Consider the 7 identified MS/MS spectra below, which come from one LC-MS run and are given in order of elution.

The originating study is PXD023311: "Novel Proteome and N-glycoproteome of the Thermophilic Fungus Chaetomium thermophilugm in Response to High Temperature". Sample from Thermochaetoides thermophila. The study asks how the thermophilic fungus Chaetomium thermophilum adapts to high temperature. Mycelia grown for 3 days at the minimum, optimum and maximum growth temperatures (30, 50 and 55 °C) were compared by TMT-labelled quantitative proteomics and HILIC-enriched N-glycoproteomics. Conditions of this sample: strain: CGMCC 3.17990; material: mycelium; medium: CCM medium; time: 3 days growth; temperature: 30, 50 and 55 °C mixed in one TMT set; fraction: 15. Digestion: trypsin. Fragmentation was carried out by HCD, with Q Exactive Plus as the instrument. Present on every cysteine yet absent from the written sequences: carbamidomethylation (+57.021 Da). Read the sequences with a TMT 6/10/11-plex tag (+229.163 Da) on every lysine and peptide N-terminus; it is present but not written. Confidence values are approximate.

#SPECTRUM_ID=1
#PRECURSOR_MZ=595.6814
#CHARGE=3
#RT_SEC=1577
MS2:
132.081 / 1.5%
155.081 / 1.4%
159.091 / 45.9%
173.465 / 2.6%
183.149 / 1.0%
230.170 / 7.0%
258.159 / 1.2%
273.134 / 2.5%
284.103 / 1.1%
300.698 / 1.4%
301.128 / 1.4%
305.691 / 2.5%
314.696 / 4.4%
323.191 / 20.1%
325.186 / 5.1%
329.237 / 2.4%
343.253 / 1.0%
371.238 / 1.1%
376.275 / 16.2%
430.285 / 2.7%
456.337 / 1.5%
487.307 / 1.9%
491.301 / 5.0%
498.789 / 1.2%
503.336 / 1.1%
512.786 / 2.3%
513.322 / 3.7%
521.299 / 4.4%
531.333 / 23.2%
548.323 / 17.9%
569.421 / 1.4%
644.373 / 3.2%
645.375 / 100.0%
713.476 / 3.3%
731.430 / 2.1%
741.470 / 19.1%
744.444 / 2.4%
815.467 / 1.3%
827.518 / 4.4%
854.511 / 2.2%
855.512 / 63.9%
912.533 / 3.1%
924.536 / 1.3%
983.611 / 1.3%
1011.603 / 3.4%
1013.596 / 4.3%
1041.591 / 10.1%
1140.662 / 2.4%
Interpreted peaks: 645.38 = y4, 855.51 = b6, 159.09 = imm. W, 531.33 = b3, 323.19 = y4^2+, 741.47 = b5, 548.32 = y3, 376.28 = y1, 1041.59 = b7, 230.17 = cleaved tag, 325.19 = internal PIN, 491.30 = y2, 827.52 = a6, 1013.60 = a7, 513.32 = b3-18, 713.48 = a5, 430.29 = b2, 273.13 = internal NW-28, 744.44 = y5, 1140.66 = b8, 329.24 = b1, 301.13 = internal NW, 155.08 = internal PG, 503.34 = a3
Interpretation: VTTPINWVPGDK
Estimated confidence: 99%
Not ruled out: none in contention

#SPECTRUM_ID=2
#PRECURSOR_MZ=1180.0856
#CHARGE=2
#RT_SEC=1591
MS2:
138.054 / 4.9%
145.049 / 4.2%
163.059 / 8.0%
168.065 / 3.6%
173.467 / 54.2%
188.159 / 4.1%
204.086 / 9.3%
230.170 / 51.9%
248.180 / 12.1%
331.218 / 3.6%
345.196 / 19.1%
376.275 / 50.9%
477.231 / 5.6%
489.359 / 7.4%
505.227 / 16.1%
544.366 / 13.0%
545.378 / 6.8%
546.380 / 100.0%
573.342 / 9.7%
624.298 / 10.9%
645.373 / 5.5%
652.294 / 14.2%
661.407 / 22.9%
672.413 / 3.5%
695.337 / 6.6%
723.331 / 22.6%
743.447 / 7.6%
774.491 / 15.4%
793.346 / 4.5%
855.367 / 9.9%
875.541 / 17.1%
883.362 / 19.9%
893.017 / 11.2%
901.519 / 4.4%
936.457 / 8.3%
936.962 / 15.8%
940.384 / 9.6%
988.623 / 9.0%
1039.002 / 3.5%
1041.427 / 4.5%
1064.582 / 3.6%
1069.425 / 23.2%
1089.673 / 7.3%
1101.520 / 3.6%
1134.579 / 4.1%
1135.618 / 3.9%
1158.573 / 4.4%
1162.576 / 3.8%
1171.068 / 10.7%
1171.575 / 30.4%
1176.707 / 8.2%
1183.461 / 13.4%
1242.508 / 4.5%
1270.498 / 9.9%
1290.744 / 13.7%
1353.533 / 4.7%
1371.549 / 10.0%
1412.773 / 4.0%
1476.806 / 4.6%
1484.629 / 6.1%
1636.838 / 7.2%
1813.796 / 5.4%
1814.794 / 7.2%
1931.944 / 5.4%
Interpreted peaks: 546.38 = y3, 230.17 = cleaved tag, 376.28 = y1, 1171.58 = prec-17^2+, 1069.43 = b7, 661.41 = y4, 723.33 = b4, 883.36 = b5, 345.20 = b1, 875.54 = y6, 505.23 = b2, 774.49 = y5, 652.29 = b3, 1290.74 = y10, 1183.46 = b8, 624.30 = a3, 1371.55 = b10, 1270.50 = b9, 855.37 = a5, 940.38 = b6, 988.62 = y7, 1176.71 = y9, 489.36 = y2, 1089.67 = y8, 1636.84 = y13, 1814.79 = b14 iso1, 695.34 = a4, 1484.63 = b11, 477.23 = a2, 1813.80 = b14, 1353.53 = b10-18, 1476.81 = y12, 1242.51 = a9, 1041.43 = a7
Interpretation: DCFACGENSTLTLDGIK
Estimated confidence: 99%
Not ruled out: none in contention

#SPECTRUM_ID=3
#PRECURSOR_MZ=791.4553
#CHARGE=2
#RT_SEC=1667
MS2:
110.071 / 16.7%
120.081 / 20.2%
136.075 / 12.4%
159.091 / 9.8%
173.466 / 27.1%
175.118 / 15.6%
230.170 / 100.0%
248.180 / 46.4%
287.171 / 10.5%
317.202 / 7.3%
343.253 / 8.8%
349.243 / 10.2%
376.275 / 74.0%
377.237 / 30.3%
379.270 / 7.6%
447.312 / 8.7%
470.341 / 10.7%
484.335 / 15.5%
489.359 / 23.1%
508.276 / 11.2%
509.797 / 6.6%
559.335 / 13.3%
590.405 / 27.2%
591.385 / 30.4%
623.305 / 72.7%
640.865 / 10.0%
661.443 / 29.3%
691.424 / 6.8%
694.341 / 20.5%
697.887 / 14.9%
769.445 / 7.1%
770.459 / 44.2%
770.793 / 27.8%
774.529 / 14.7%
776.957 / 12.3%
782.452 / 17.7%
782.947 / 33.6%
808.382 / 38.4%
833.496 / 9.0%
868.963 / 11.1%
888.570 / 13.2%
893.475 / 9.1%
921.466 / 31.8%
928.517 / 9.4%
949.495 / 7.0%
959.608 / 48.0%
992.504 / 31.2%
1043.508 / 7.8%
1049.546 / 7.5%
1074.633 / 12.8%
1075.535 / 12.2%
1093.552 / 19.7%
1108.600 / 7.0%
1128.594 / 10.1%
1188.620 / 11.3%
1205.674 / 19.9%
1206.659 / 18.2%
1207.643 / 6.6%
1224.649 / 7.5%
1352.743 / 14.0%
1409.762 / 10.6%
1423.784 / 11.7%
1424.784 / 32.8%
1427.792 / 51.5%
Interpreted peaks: 230.17 = cleaved tag, 376.28 = y1, 623.31 = b3, 959.61 = y7, 808.38 = b5, 782.95 = prec-17^2+, 921.47 = b6, 992.50 = b7, 377.24 = b1, 661.44 = y4, 590.41 = y3, 489.36 = y2, 694.34 = b4, 120.08 = imm. F, 1205.67 = y9, 1093.55 = b8, 782.45 = prec-18^2+, 774.53 = y5, 888.57 = y6, 1074.63 = y8, 1075.54 = b8-18, 1188.62 = b9-18, 508.28 = b2, 349.24 = a1, 893.48 = a6
Interpretation: FMDANLATIK
Estimated confidence: 99%
Not ruled out: none in contention

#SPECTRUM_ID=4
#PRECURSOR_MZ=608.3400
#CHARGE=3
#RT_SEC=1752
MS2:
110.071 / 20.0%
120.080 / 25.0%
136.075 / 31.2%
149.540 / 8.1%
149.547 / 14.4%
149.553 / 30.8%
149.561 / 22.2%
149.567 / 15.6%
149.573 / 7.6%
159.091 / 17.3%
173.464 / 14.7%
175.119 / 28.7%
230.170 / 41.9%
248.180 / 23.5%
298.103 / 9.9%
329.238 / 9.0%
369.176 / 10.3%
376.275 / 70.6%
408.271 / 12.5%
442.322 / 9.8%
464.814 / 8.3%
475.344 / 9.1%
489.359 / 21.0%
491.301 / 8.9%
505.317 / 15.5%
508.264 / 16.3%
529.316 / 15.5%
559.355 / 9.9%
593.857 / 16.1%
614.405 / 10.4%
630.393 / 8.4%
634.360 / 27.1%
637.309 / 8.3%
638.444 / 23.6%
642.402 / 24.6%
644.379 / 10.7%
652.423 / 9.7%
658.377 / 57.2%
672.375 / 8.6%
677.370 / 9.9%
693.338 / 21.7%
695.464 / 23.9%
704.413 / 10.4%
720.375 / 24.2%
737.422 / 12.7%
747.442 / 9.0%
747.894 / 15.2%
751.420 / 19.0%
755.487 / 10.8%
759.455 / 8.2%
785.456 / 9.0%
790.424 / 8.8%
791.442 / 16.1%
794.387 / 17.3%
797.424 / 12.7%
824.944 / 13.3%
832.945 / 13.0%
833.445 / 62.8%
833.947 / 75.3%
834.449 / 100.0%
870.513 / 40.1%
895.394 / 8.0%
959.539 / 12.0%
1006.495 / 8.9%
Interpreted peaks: 658.38 = b7^2+, 230.17 = cleaved tag, 175.12 = y1, 120.08 = imm. F, 751.42 = b8^2+, 159.09 = imm. W, 508.26 = y3, 593.86 = b6^2+, 747.89 = y9^2+, 824.94 = b9^2+, 408.27 = b3^2+, 329.24 = b1, 464.81 = b4^2+, 637.31 = y4, 895.39 = y6
Interpretation: VKELEEEWFR
Estimated confidence: 99%
Not ruled out: none in contention

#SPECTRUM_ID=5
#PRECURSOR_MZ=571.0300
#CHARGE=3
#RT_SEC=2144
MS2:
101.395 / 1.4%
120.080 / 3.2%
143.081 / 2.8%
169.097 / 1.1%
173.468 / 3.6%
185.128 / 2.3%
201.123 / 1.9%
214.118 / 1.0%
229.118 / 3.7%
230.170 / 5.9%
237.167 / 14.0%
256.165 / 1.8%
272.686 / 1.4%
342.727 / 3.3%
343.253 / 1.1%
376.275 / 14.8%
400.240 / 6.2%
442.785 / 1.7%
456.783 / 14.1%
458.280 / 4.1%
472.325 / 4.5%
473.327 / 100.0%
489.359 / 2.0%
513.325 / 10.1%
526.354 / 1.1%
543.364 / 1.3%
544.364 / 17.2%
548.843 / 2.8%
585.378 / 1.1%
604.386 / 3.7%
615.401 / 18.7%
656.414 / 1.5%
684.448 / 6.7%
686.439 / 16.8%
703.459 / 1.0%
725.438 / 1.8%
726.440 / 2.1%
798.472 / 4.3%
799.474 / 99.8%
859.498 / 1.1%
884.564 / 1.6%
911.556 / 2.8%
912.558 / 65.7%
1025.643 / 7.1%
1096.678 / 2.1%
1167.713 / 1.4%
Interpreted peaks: 473.33 = y2, 799.47 = b5, 912.56 = b6, 615.40 = y4, 544.36 = y3, 686.44 = y5, 376.28 = y1, 237.17 = y2^2+, 1025.64 = b7, 684.45 = b4, 230.17 = cleaved tag, 458.28 = b2, 229.12 = internal DI, 143.08 = internal AA, 185.13 = internal LA, 1096.68 = b8, 201.12 = internal DI-28, 256.17 = internal LAA, 884.56 = a6, 1167.71 = b9, 272.69 = y3^2+, 543.36 = a3, 526.35 = y3-18, 343.25 = b1, 169.10 = internal AP, 214.12 = internal AAA
Interpretation: IDIIDILAAAPK
Estimated confidence: 99%
Not ruled out: none in contention

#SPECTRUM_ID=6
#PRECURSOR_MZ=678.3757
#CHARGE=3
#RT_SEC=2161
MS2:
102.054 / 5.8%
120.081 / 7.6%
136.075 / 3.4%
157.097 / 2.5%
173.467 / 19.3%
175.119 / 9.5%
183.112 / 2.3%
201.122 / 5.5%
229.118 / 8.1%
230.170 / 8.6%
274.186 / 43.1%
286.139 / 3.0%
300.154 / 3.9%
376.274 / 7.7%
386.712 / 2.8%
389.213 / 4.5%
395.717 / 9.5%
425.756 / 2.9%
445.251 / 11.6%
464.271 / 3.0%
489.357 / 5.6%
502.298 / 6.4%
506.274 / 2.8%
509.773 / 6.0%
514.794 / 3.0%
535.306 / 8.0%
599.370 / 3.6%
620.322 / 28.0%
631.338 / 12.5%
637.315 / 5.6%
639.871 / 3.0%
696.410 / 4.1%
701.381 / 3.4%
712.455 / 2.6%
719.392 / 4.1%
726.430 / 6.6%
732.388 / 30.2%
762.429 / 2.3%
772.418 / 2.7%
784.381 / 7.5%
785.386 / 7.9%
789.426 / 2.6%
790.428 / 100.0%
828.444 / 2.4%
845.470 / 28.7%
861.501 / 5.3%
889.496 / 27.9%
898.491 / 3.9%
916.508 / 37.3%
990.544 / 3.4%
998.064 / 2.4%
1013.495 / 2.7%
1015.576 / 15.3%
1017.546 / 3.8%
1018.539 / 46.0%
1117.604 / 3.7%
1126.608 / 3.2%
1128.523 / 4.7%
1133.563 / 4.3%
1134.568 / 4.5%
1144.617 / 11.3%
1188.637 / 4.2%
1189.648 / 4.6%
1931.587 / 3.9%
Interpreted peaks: 790.43 = b6, 1018.54 = b8, 274.19 = y2, 916.51 = y8, 732.39 = y6, 845.47 = y7, 620.32 = b4, 889.50 = b7, 1015.58 = y9, 631.34 = y5, 1144.62 = y10, 175.12 = y1, 230.17 = cleaved tag, 229.12 = internal DL, 120.08 = imm. F, 502.30 = y4, 102.05 = imm. E, 201.12 = internal DL-28, 861.50 = a7, 1189.65 = b10 iso1, 389.21 = y3, 1188.64 = b10, 300.15 = internal ADL, 898.49 = y8-18, 1117.60 = b9, 990.54 = a8, 1126.61 = y10-18, 286.14 = internal DLG, 772.42 = b6-18, 157.10 = internal GV, 828.44 = y7-17, 762.43 = a6
Interpretation: GFADLGVEVALTELDVR
Estimated confidence: 99%
Not ruled out: none in contention

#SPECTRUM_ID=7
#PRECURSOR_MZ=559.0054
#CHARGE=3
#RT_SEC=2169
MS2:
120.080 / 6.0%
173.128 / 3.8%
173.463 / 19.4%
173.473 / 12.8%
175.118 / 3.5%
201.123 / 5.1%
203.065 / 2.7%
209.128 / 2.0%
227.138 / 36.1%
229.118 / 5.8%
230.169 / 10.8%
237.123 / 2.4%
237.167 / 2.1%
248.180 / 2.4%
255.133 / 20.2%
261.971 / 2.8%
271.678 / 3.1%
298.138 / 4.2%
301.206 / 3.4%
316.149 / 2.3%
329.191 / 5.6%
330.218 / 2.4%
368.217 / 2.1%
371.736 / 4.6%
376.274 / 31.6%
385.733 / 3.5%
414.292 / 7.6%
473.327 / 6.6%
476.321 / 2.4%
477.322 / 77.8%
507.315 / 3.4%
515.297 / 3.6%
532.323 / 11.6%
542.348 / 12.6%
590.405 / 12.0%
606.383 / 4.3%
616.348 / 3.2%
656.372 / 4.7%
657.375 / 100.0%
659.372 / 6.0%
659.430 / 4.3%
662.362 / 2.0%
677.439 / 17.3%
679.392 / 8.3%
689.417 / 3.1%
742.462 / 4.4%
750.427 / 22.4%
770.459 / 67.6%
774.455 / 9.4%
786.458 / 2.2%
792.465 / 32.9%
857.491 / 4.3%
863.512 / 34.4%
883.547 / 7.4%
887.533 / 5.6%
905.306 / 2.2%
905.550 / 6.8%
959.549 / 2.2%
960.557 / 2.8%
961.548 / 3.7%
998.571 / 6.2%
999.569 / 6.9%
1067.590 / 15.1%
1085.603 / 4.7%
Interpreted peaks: 657.38 = b4, 477.32 = y2, 770.46 = b5, 792.47 = y5, 376.27 = y1, 677.44 = y4, 1067.59 = b8-18, 542.35 = b3, 590.41 = y3, 230.17 = cleaved tag, 774.46 = y5-18, 679.39 = y10-17^2+, 414.29 = b2, 883.55 = b6, 999.57 = b7 iso1, 905.55 = y6, 998.57 = b7, 229.12 = internal DI, 887.53 = y6-18, 201.12 = internal SL, 1085.60 = b8, 742.46 = a5, 659.43 = y4-18, 298.14 = internal IDS-18, 173.13 = internal SL-28, 301.21 = b1, 203.07 = internal DS, 330.22 = y4-18^2+, 316.15 = internal IDS
Interpretation: ALQDIIDSLTK
Estimated confidence: 99%
Not ruled out: none in contention